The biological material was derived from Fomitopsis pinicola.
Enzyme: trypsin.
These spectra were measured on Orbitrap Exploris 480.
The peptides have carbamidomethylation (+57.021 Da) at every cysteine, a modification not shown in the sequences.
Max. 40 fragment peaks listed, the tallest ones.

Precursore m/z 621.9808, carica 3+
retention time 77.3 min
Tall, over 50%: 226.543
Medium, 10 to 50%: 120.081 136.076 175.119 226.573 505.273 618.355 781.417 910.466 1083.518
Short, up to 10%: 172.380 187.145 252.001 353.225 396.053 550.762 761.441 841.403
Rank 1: TQTLHEMLEYITTQR, probability 90%
PTMs: none
Formula: C80H130N22O27S
Error: +0.5 ppm
Share of listed intensity explained: 47%
Backbone bonds with an ion: 6 of 14
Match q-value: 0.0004
Neutral mass: 1862.921 Da
Assignments: {"136.076": "Imm-Y", "175.119": "y1", "505.273": "y4", "618.355": "y5", "781.417": "y6", "841.403": "b7", "910.466": "y7", "1083.518": "b9"}